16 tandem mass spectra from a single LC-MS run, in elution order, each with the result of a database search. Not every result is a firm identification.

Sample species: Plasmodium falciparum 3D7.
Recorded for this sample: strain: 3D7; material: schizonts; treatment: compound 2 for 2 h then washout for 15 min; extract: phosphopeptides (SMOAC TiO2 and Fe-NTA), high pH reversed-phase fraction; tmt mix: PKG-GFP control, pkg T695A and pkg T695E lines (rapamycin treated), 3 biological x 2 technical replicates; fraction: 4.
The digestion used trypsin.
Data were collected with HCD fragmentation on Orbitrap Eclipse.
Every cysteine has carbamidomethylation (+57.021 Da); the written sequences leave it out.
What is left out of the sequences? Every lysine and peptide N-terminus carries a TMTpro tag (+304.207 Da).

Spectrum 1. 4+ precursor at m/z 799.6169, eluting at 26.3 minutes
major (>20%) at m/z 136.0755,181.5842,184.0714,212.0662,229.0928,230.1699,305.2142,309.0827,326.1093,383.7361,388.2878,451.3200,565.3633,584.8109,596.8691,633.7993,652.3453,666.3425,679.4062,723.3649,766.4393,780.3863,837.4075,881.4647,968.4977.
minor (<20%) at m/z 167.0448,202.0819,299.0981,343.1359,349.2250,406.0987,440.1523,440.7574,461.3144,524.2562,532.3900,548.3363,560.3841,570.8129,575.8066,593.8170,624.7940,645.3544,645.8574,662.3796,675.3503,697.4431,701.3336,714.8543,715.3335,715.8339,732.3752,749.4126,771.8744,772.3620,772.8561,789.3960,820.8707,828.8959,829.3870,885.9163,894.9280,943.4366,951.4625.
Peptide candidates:
- RVHS[Phospho]NSSNYNNNNNNNSDSNNK, probability 95%
Protein: histone acetyltransferase (PF3D7_0823300, Q8IB67); Species: Plasmodium falciparum
Identified fragments:
- imm(Y), 136.08
- internal NS-H2O, 184.07
- internal NS, 202.08
- internal NN, 229.09
- whole tag, 305.21
- internal NNN, 343.14
- b3++, 349.23
- b4-H3PO4++, 383.74
- b5-H3PO4++, 440.76
- y1, 451.32
- b1, 461.31
- b6-H2O++, 524.26
- a2, 532.39
- y2-NH3, 548.34
- b2, 560.38
- y2, 565.36
- b8-H3PO4++, 584.81
- b8-H2O++, 624.79
- b8++, 633.80
- y3-NH3, 662.38
- b9-H3PO4++, 666.34
- y3, 679.41
- b3, 697.44
- b9++, 715.33
- b9++ isotope, 715.83
- b10-H3PO4++, 723.36
- y4-NH3, 749.41
- y4, 766.44
- b11-H3PO4++, 780.39
- b12-H3PO4++, 837.41
- y5, 881.46
- y6-NH3, 951.46
- y6, 968.50

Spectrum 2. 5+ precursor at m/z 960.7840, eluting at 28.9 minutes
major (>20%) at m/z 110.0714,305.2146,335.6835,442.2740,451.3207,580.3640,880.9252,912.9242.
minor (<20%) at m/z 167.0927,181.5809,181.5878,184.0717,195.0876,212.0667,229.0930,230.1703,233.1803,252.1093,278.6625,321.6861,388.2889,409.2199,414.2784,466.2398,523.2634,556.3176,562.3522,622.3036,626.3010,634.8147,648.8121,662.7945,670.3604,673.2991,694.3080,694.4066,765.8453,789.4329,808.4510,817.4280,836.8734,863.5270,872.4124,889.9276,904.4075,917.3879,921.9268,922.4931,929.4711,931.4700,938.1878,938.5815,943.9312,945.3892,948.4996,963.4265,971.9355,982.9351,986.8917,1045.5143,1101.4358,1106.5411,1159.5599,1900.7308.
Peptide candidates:
- HNNFNNNHM[Oxidation]NNYNGHNNNNNDDDDNGDHS[Phospho]DNNNEK, probability 90%
Protein: E3 ubiquitin-protein ligase CHIP (PF3D7_0707700, Q8IC12); Species: Plasmodium falciparum
Identified fragments:
- imm(H), 110.07
- internal GH-CO, 167.09
- internal GH, 195.09
- internal NN, 229.09
- internal NH, 252.11
- b2++, 278.66
- whole tag, 305.21
- b3++, 335.68
- b4++, 409.22
- a1, 414.28
- b1, 442.27
- y1, 451.32
- b5++, 466.24
- b6++, 523.26
- b2, 556.32
- y2-H2O, 562.35
- y2, 580.36
- y8-H3PO4++, 622.30
- b8++, 648.81
- b3, 670.36
- y3, 694.41
- a4, 789.43
- y4, 808.45
- b4, 817.43
- y5, 922.49
- b5, 931.47
- b6, 1045.51
- y7-H3PO4, 1106.54
- b7, 1159.56

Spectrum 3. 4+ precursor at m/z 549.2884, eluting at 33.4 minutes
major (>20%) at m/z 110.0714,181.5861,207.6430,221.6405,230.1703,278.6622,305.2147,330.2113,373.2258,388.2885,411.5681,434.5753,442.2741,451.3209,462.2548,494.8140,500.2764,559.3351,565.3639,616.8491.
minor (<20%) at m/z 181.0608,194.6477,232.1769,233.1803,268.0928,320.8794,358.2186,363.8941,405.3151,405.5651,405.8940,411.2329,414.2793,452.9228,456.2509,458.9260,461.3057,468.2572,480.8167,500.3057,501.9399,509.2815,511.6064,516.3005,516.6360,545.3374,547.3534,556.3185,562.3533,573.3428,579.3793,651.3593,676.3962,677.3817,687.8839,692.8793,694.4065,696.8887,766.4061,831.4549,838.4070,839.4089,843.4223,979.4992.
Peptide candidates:
- HNKEDS[Phospho]TENK, probability 95%
Protein: Zinc finger protein, putative (PF3D7_1009400, Q8IJV1); Species: Plasmodium falciparum
Identified fragments:
- imm(H), 110.07
- b1++, 221.64
- b2++, 278.66
- whole tag, 305.21
- b3+++, 330.21
- b4+++, 373.23
- b5+++, 411.57
- a1, 414.28
- b1, 442.27
- y1, 451.32
- b3++, 494.81
- y2-H2O, 547.35
- b2, 556.32
- b4++, 559.34
- internal KE, 562.35
- y2, 565.36
- b5++, 616.85
- b6-H3PO4++, 651.36
- y3-H2O, 676.40
- y3-NH3, 677.38
- y3, 694.41
- b8-H3PO4++, 766.41
- y6-H3PO4, 979.50

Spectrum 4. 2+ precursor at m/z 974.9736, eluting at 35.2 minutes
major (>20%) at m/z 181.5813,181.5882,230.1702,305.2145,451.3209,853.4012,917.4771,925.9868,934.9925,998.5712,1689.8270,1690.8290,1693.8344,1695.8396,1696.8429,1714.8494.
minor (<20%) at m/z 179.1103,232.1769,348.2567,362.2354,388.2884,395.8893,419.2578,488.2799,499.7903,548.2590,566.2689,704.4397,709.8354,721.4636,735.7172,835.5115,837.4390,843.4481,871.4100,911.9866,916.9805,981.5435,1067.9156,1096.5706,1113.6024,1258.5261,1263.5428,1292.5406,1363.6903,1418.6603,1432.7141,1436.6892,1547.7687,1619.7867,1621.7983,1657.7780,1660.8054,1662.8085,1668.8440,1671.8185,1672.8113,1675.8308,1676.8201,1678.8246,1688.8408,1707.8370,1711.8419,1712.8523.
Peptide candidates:
- GGS[Phospho]SYDYNNRK, probability 98%
Protein: RNA-binding protein, putative (PF3D7_1110400, Q8IIQ7); Species: Plasmodium falciparum
Identified fragments:
- whole tag, 305.21
- b1, 362.24
- b2, 419.26
- y1, 451.32
- b3-H3PO4, 488.28
- y5++, 499.79
- internal YNNR, 548.26
- y3-NH3, 704.44
- y3, 721.46
- y4, 835.51
- b6-H3PO4, 853.40
- precursor-H3PO4++, 925.99
- y5-NH3, 981.54
- y5, 998.57
- y6-NH3, 1096.57
- y6, 1113.60
- y8, 1363.69
- y9-H3PO4, 1432.71

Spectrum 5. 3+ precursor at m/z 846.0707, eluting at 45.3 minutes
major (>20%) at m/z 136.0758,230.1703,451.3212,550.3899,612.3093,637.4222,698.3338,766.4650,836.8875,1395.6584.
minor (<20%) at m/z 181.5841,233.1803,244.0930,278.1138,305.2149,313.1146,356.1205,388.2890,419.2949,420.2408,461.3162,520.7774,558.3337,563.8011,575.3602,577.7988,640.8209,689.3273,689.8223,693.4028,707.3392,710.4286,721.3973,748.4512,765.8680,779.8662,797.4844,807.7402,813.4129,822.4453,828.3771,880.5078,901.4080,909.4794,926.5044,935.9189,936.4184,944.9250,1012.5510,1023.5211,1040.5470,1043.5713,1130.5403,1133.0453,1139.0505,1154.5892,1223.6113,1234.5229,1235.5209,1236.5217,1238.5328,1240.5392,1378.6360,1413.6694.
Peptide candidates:
- RNYTSNNS[Phospho]GDYNESVK, probability 99%
Protein: E3 ubiquitin-protein ligase CHIP (PF3D7_0707700, Q8IC12); Species: Plasmodium falciparum
Identified fragments:
- imm(Y), 136.08
- internal NE, 244.09
- internal NY, 278.11
- whole tag, 305.21
- b4++, 420.24
- y1, 451.32
- b1, 461.32
- b6++, 520.78
- y2, 550.39
- b2-NH3, 558.33
- b2, 575.36
- b7++, 577.80
- b8-H3PO4++, 612.31
- y3, 637.42
- b9-H3PO4++, 640.82
- b10-H3PO4++, 698.33
- a3, 710.43
- b3-NH3, 721.40
- y4-H2O, 748.45
- y4, 766.47
- b11-H3PO4++, 779.87
- precursor-H3PO4+++, 813.41
- b4-NH3, 822.45
- b12-H3PO4++, 836.89
- y5, 880.51
- b13-H3PO4++, 901.41
- b5-NH3, 909.48
- b5, 926.50
- b14-H3PO4++, 944.93
- a6, 1012.55
- b6-NH3, 1023.52
- b6, 1040.55
- y6, 1043.57
- b7, 1154.59
- b8-H3PO4, 1223.61
- b10-H3PO4, 1395.66

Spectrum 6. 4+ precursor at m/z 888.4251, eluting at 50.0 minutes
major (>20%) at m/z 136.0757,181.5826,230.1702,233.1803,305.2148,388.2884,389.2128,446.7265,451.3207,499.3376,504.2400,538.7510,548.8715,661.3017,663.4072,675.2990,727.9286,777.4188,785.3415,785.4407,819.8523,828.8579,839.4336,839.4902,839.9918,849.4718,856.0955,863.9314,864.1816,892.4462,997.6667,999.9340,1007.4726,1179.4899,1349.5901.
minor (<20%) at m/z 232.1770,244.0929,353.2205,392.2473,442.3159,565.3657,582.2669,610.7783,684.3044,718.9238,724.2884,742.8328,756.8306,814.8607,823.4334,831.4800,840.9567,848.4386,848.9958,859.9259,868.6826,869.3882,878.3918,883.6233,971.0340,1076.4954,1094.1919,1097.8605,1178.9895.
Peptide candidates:
- SRNDDDS[Phospho]SGEYGSVQDENDVNKK, probability 90%
- SRNDDDSS[Phospho]GEYGSVQDENDVNKK, probability 10%
The fragments leave the site open.
Protein: Conserved oligomeric Golgi complex subunit 4, putative (PF3D7_0615800, C6KSZ9); Species: Plasmodium falciparum
Identified fragments, assuming the first:
- imm(Y), 136.08
- internal QD, 244.09
- whole tag, 305.21
- b4++, 389.21
- b1, 392.25
- y2++, 442.32
- b5++, 446.73
- y1, 451.32
- y3++, 499.34
- b6++, 504.24
- b7-H3PO4++, 538.75
- y4++, 548.87
- b8-H3PO4++, 582.27
- b9-H3PO4++, 610.78
- y6++, 663.41
- b10-H3PO4++, 675.30
- y7-H2O++, 718.92
- b10++, 724.29
- y7++, 727.93
- b11-H3PO4++, 756.83
- b4, 777.42
- b12-H3PO4++, 785.34
- y8++, 785.44
- b13-H3PO4++, 828.86
- y9-NH3++, 840.96
- y9++, 849.47
- precursor-H3PO4++++, 863.93
- precursor-H3PO4++++ isotope, 864.18
- b14-H3PO4++, 878.39
- y2, 883.62
- b5, 892.45
- y12++, 971.03
- y3, 997.67
- b16-H3PO4++, 999.93
- b6, 1007.47
- b7-H3PO4, 1076.50
- b19-H3PO4++, 1178.99
- b19-H3PO4++ isotope, 1179.49
- b10-H3PO4, 1349.59

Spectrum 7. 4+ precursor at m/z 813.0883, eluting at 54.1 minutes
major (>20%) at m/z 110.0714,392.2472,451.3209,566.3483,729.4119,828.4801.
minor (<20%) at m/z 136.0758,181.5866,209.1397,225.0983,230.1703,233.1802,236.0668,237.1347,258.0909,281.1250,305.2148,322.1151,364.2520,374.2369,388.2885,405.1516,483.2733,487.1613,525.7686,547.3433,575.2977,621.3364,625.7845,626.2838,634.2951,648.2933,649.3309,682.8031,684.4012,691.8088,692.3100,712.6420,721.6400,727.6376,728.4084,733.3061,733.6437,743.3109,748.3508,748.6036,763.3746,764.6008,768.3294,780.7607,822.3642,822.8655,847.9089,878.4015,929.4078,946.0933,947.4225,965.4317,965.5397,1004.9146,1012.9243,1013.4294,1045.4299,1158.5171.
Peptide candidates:
- SPCNDS[Phospho]PNHSFNNM[Oxidation]S[Phospho]DHVYDK, probability 90%
- SPCNDSPNHS[Phospho]FNNM[Oxidation]S[Phospho]DHVYDK, probability 5%
The fragments leave the site open.
Protein: Vacuolar protein sorting-associated protein 9, putative (PF3D7_0815800, Q8IAZ5); Species: Plasmodium falciparum
Identified fragments, assuming the first:
- imm(H), 110.07
- imm(Y), 136.08
- internal HV-CO, 209.14
- internal HS, 225.10
- internal HV, 237.13
- internal PC, 258.09
- whole tag, 305.21
- a1, 364.25
- b1, 392.25
- y1, 451.32
- y5++, 483.27
- internal PCND, 487.16
- y2, 566.35
- y7-H3PO4++, 575.30
- a3, 621.34
- b9-H3PO4++, 648.29
- b3, 649.33
- b10-H3PO4++, 691.81
- b10-H3PO4++ isotope, 692.31
- y3, 729.41
- b4, 763.37
- b12-H3PO4++, 822.36
- b12-H3PO4++ isotope, 822.87
- y4, 828.48
- b5, 878.40
- b6-H3PO4, 947.42
- y5, 965.54
- b8-H3PO4, 1158.52

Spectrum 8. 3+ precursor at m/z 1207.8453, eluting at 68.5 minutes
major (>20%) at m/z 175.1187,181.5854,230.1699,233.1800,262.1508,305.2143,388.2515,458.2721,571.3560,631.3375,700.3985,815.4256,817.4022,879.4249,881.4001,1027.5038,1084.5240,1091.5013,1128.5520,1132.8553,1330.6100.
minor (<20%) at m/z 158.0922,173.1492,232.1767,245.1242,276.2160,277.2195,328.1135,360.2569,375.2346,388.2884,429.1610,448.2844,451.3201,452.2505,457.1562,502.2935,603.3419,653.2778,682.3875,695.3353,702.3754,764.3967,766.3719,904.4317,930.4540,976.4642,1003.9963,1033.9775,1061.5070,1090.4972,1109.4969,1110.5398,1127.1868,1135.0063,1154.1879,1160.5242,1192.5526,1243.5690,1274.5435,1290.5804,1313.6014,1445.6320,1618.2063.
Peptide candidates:
- M[Oxidation]NEADS[Phospho]ADSDDEKDSDTPDDELM[Oxidation]ISR, probability 70%
- M[Oxidation]NEADSADS[Phospho]DDEKDSDTPDDELM[Oxidation]ISR, probability 10%
The fragments leave the site open.
Protein: Cytoadherence-linked asexual protein 3.1 (CLAG3.1, O77310); Species: Plasmodium falciparum
Identified fragments, assuming the first:
- y1-NH3, 158.09
- y1, 175.12
- y2-NH3, 245.12
- y2, 262.15
- whole tag, 305.21
- internal PDD, 328.11
- y3, 375.23
- internal DTPD, 429.16
- b1, 452.25
- internal PDDE, 457.16
- y4-CH4SO, 458.27
- b2-CH4SO, 502.29
- y5-CH4SO, 571.36
- b3-CH4SO, 631.34
- b3, 695.34
- y6-CH4SO, 700.40
- b4-CH4SO, 702.38
- y6, 764.40
- b4, 766.37
- y7-CH4SO, 815.43
- b5-CH4SO, 817.40
- y7, 879.42
- b5, 881.40
- y8-CH4SO, 930.45
- y9-CH4SO, 1027.50
- y9, 1091.50
- y10-CH4SO, 1128.55
- y10, 1192.55
- y12-CH4SO, 1330.61
- y13-CH4SO, 1445.63

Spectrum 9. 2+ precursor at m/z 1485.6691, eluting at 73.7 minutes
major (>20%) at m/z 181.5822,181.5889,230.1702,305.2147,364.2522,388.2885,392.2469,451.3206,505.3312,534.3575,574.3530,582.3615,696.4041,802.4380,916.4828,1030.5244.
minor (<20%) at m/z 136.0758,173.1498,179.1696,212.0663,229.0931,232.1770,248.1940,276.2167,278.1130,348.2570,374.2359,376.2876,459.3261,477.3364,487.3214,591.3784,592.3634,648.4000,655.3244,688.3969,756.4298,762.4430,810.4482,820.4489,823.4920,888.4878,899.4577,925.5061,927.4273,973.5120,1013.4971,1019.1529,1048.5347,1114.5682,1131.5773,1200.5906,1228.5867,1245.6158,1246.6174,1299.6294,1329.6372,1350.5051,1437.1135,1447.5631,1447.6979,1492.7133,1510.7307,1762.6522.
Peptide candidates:
- SIS[Phospho]NNNNTNTYM[Oxidation]NEYNNMK, probability 80%
- SISNNNNT[Phospho]NTYM[Oxidation]NEYNNMK, probability 10%
- S[Phospho]ISNNNNTNTYM[Oxidation]NEYNNMK, probability 5%
The fragments leave the site open.
Protein: Uncharacterized protein (PF3D7_1014900, Q8IJP6); Species: Plasmodium falciparum
Identified fragments, assuming the first:
- imm(Y), 136.08
- internal NN, 229.09
- internal YN, 278.11
- whole tag, 305.21
- a1, 364.25
- b1, 392.25
- y1, 451.32
- a2, 477.34
- b2-H2O, 487.32
- b2, 505.33
- b3-H3PO4, 574.35
- y2, 582.36
- b4-H3PO4, 688.40
- y3, 696.40
- b5-H3PO4, 802.44
- y4, 810.45
- b6-H3PO4, 916.48
- y5, 973.51
- b7-H3PO4, 1030.52
- b8-H3PO4, 1131.58
- b9-H3PO4, 1245.62
- y8-CH4SO, 1299.63

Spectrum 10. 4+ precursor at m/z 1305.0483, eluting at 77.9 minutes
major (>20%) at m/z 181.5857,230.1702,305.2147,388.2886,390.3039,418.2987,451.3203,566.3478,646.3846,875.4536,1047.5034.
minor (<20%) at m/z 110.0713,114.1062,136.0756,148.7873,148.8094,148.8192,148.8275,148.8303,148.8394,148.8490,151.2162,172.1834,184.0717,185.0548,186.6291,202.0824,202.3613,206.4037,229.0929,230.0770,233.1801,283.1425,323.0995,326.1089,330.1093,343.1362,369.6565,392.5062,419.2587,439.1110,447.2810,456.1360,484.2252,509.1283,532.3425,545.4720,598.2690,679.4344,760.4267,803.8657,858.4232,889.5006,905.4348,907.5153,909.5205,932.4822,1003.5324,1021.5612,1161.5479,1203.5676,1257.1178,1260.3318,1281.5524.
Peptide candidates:
- LNNNDGDNS[Phospho]YDNENDM[Oxidation]INNDYNERHSGNNS[Phospho]YINNNLDK, probability 15%
- LNNNDGDNS[Phospho]YDNENDM[Oxidation]INNDYNERHS[Phospho]GNNSYINNNLDK, probability 15%
- LNNNDGDNSYDNENDM[Oxidation]INNDYNERHS[Phospho]GNNS[Phospho]YINNNLDK, probability 15%
- LNNNDGDNSY[Phospho]DNENDM[Oxidation]INNDYNERHSGNNS[Phospho]YINNNLDK, probability 5%
The fragments leave the site open.
Identified fragments, assuming the first:
- imm(H), 110.07
- imm(Y), 136.08
- internal ND-CO, 202.08
- internal NN, 229.09
- internal ND, 230.08
- whole tag, 305.21
- internal NNN, 343.14
- a1, 390.30
- b1, 418.30
- y1, 451.32
- b2, 532.34
- y2, 566.35
- b3, 646.38
- y3, 679.43
- b4, 760.43
- b5-NH3, 858.42
- b5, 875.45
- y5-H2O, 889.50
- y5, 907.52
- b6, 932.48
- y6, 1021.56
- b7, 1047.50
- b8, 1161.55

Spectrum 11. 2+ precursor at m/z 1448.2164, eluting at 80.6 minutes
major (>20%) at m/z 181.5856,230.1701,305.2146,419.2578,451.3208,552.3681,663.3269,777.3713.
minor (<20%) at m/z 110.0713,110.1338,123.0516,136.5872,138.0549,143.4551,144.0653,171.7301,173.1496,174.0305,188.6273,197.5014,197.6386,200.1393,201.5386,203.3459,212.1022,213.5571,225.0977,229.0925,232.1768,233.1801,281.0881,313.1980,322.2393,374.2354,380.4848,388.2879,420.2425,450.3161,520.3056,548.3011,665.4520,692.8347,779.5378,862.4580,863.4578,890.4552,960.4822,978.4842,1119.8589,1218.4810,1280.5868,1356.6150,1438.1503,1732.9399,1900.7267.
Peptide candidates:
- NEDNISTSDTQNVS[Phospho]NNIITK, probability 60%
- NEDNISTSDT[Phospho]QNVSNNIITK, probability 15%
- NEDNIS[Phospho]TSDTQNVSNNIITK, probability 5%
The fragments leave the site open.
Protein: RNA helicase (PF3D7_1459000, Q8IKP1); Species: Plasmodium falciparum
Identified fragments, assuming the first:
- whole tag, 305.21
- b1, 419.26
- y1, 451.32
- a2, 520.31
- b2, 548.30
- y2, 552.37
- b3, 663.33
- y3, 665.45
- b4, 777.37
- a5, 862.46
- a5 isotope, 863.46
- b5, 890.46
- b9, 1280.59

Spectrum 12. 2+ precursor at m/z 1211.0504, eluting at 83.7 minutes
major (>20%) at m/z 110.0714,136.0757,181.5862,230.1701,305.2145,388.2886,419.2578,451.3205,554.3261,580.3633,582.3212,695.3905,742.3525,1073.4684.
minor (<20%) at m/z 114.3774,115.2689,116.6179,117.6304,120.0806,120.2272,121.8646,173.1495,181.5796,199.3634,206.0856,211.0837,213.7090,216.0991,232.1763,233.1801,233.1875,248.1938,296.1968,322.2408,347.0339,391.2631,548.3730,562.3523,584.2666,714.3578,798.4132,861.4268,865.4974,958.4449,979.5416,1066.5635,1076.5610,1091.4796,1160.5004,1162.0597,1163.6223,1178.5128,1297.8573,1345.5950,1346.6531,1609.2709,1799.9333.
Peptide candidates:
- NYCFSDS[Phospho]PSNGIDEK, probability 95%
Protein: Uncharacterized protein (PF3D7_1014900, Q8IJP6); Species: Plasmodium falciparum
Identified fragments:
- imm(F), 120.08
- imm(Y), 136.08
- whole tag, 305.21
- a1, 391.26
- b1, 419.26
- y1, 451.32
- a2, 554.33
- y2-H2O, 562.35
- y2, 580.36
- b2, 582.32
- internal PSNGID, 584.27
- y3, 695.39
- a3, 714.36
- b3, 742.35
- y5, 865.50
- b5-H2O, 958.44
- y6, 979.54
- y7, 1066.56
- b6-H2O, 1073.47
- b6, 1091.48
- b7-H3PO4, 1160.50
- precursor-H3PO4++, 1162.06
- y8, 1163.62

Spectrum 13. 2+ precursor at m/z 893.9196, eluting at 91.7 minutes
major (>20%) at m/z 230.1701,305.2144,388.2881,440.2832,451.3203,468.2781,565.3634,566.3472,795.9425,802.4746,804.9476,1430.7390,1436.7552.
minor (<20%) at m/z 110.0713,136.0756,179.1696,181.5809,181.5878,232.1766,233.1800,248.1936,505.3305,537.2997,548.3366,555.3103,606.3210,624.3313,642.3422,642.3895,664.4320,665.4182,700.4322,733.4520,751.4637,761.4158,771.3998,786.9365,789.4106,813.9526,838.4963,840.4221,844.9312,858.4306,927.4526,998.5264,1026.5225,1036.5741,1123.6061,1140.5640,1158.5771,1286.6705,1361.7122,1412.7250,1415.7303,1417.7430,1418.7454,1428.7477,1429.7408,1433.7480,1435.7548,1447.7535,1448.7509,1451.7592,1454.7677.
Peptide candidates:
- YSSFS[Phospho]S[Phospho]VNK, probability 99%
Identified fragments:
- imm(Y), 136.08
- whole tag, 305.21
- a1, 440.28
- y1, 451.32
- b1, 468.28
- b2-H2O, 537.30
- y2-NH3, 548.34
- b2, 555.31
- y2, 565.36
- b3-H2O, 624.33
- b3, 642.34
- y3, 664.43
- y4-H3PO4, 733.45
- a4, 761.42
- b4-H2O, 771.40
- b4, 789.41
- precursor-H3PO4++, 844.93
- b5-H3PO4, 858.43

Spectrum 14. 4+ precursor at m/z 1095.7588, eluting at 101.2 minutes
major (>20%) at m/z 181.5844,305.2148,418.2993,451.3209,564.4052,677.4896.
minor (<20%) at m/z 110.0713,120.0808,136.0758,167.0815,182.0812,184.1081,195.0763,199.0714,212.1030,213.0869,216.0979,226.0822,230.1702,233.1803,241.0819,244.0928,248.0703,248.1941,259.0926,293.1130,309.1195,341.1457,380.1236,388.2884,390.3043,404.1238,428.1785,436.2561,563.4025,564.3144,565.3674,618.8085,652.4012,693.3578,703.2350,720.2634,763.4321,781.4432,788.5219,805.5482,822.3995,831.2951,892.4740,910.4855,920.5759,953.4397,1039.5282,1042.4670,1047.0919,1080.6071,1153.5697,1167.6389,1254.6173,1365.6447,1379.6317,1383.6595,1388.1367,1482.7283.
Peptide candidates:
- IFSEEENTEVESAENNHTNS[Phospho]LNPNESCDQIIK, probability 40%
- IFSEEENTEVES[Phospho]AENNHTNSLNPNESCDQIIK, probability 40%
- IFSEEENTEVESAENNHT[Phospho]NSLNPNESCDQIIK, probability 20%
The fragments leave the site open.
Protein: Falstatin (ICP, Q8I333); Species: Plasmodium falciparum
Identified fragments, assuming the first:
- imm(H), 110.07
- imm(F), 120.08
- internal NP-CO, 184.11
- internal NP, 212.10
- internal NT, 216.10
- internal EN-H2O, 226.08
- internal EE-H2O, 241.08
- internal EN, 244.09
- internal SC, 248.07
- internal EE, 259.09
- whole tag, 305.21
- internal PNE, 341.15
- a1, 390.30
- internal CDQ, 404.12
- b1, 418.30
- internal PNES, 428.18
- y1, 451.32
- y2, 564.41
- b2, 565.37
- b3, 652.40
- y3, 677.49
- internal PNESCD, 703.24
- b4-H2O, 763.43
- b4, 781.44
- y4-NH3, 788.52
- y4, 805.55
- b5-H2O, 892.47
- b5, 910.49
- y5, 920.58
- b6, 1039.53
- y6, 1080.61
- b7, 1153.57
- y7, 1167.64
- b8, 1254.62
- b9-H2O, 1365.64
- b9, 1383.66
- b22-H3PO4++, 1388.14
- b10, 1482.73

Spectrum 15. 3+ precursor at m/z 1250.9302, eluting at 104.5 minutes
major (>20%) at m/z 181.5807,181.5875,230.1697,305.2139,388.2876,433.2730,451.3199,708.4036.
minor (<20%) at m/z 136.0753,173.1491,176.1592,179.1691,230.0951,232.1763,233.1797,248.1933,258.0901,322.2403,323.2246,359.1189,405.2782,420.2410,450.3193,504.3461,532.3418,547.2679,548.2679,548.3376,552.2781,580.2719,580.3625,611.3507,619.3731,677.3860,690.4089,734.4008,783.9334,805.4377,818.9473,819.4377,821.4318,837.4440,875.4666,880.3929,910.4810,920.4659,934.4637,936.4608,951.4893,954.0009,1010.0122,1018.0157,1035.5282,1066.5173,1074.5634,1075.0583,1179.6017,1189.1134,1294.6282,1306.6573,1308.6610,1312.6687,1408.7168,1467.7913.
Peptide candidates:
- QVSADDKDVS[Phospho]NSS[Phospho]ELLDLDNEPCK, probability 45%
- QVSADDKDVS[Phospho]NS[Phospho]SELLDLDNEPCK, probability 45%
- QVSADDKDVSNS[Phospho]S[Phospho]ELLDLDNEPCK, probability 5%
The fragments leave the site open.
Protein: Exported lipase 2 (PF3D7_1001600, Q8IK20); Species: Plasmodium falciparum
Identified fragments, assuming the first:
- internal PC-CO, 230.10
- internal PC, 258.09
- whole tag, 305.21
- internal DNE, 359.12
- a1, 405.28
- b1, 433.27
- y1, 451.32
- a2, 504.35
- b2, 532.34
- internal DK, 548.34
- y2, 611.35
- b3, 619.37
- b4, 690.41
- y3, 708.40
- b8++, 734.40
- b9++, 783.93
- b5, 805.44
- y4-H2O, 819.44
- y4, 837.44
- b11-H3PO4++, 875.47
- b6, 920.47
- y5-NH3, 934.46
- y5, 951.49
- y6, 1066.52
- y7, 1179.60
- y8, 1294.63
- b8, 1467.79

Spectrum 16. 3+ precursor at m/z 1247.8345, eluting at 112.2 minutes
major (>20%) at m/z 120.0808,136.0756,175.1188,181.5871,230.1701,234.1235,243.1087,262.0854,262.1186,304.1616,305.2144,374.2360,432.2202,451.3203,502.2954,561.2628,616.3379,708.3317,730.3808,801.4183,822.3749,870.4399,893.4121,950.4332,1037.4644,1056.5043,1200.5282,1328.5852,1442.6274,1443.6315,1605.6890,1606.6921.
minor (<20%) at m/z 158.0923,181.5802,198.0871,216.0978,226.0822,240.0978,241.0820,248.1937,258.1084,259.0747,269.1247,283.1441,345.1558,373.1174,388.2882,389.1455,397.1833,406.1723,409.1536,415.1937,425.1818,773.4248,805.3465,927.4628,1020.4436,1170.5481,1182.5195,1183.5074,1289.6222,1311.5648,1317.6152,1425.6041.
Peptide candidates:
- S[Phospho]QNNAS[Phospho]GENFSQM[Oxidation]NFYNQYSGANFEQER, probability 85%
- S[Phospho]QNNASGENFS[Phospho]QM[Oxidation]NFYNQYSGANFEQER, probability 15%
The fragments leave the site open.
Protein: Inner membrane complex protein 1c, putative (PF3D7_1003600, Q8IK01); Species: Plasmodium falciparum
Identified fragments, assuming the first:
- imm(F), 120.08
- imm(Y), 136.08
- y1-NH3, 158.09
- y1, 175.12
- internal SQ-H2O, 198.09
- internal SQ, 216.10
- internal NF-CO, 234.12
- internal EQ-H2O, 240.10
- internal QN, 243.11
- internal EQ, 258.11
- internal M[Oxidation]N, 262.09
- internal NF, 262.12
- y2, 304.16
- whole tag, 305.21
- internal YNQ, 406.17
- internal M[Oxidation]NF, 409.15
- y3-NH3, 415.19
- internal NFY, 425.18
- y3, 432.22
- b2-H3PO4, 502.30
- y4, 561.26
- b3-H3PO4, 616.34
- y5, 708.33
- b4-H3PO4, 730.38
- b5-H3PO4, 801.42
- y6-NH3, 805.35
- y6, 822.37
- y7, 893.41
- y8, 950.43
- y9-NH3, 1020.44
- y9, 1037.46
- y10-H2O, 1182.52
- y10-NH3, 1183.51
- y10, 1200.53
- y11-NH3, 1311.56
- y11, 1328.59
- y12-NH3, 1425.60
- y12, 1442.63
- y12 isotope, 1443.63
- y13, 1605.69
- y13 isotope, 1606.69